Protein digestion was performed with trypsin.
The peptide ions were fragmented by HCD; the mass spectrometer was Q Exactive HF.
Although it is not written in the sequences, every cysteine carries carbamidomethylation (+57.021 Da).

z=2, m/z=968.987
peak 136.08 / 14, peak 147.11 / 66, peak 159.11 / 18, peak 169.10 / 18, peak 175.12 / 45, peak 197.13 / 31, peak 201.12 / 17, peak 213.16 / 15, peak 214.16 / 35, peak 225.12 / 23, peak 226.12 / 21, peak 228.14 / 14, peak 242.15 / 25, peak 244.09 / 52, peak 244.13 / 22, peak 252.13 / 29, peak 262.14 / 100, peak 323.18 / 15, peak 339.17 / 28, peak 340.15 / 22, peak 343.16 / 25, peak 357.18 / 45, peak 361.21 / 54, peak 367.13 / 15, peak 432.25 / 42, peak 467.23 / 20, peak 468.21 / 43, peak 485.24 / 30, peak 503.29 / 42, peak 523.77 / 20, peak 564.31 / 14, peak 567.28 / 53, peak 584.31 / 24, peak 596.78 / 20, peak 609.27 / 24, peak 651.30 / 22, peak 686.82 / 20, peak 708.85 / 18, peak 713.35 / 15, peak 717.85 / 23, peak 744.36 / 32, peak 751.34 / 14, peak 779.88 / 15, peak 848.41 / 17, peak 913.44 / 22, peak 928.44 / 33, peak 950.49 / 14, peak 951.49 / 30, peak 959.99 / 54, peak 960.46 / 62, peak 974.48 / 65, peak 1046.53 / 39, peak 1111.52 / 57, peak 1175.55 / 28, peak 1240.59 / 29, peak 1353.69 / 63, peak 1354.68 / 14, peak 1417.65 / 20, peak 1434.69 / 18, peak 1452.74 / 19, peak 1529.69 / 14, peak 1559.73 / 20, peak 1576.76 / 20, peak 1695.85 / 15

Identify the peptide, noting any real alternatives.
- QLDQVLEHGGDIEAAVDK: 99%

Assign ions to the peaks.
147.11 y1 | 262.14 y2 | 361.21 y3 | 432.25 y4 | 503.29 y5 | 974.48 y10 | 1240.59 y12 | 1353.69 y13 | 1452.74 y14 | 1695.85 y16 | 848.41 y16^2 | 242.15 b2 | 357.18 b3 | 485.24 b4 | 584.31 b5 | 596.78 b11^2 | 1434.69 b13 | 717.85 b13^2 | 1576.76 b15 | 244.13 y2-18 | 225.12 b2-17 | 339.17 b3-18 | 340.15 b3-17 | 467.23 b4-18 | 468.21 b4-17 | 567.28 b5-17 | 1175.55 b11-17 | 1417.65 b13-17 | 708.85 b13-18^2 | 744.36 b14-18^2 | 1559.73 b15-17 | 779.88 b15-18^2 | 214.16 a2 | 959.99 p-18^2 | 960.46 p-17^2 | 213.16 internal-VL | 228.14 internal-QV | 244.09 internal-DQ | 343.16 internal-DQV | 367.13 internal-HGGD